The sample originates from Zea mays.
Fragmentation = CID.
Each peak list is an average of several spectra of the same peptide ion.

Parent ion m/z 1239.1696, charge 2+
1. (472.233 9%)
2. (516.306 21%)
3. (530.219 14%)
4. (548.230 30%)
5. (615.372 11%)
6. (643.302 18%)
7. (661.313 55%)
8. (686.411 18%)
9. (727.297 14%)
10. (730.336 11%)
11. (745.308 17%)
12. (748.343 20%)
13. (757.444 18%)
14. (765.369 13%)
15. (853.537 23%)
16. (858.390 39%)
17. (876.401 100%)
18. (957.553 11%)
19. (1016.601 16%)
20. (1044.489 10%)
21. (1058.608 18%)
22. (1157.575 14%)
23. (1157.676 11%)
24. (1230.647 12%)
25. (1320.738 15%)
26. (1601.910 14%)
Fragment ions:
  516.306 y4
  615.372 y5
  686.411 y6
  757.444 y7
  957.553 y9
  1058.608 y10
  1157.676 y11
  1320.738 y12
  1601.910 y15
  548.230 b5
  661.313 b6
  748.343 b7
  876.401 b8
  1044.489 b10
  1157.575 b11
  530.219 b5-H2O
  643.302 b6-H2O
  730.336 b7-H2O
  858.390 b8-H2O
  1230.647 prec-NH3++
Suggested sequence: LDSTMISQPAIYVTSLAAVEVLR (prob. 99%)
Molecular formula: C110H185N27O35S
Calculated monoisotopic mass: 2476.3247 Da
Share of listed intensity explained: 83%
Cleavages seen: 13 of 22
Stretches of unproven order: L1-M5, P9-A10, S15-L16, E20-R23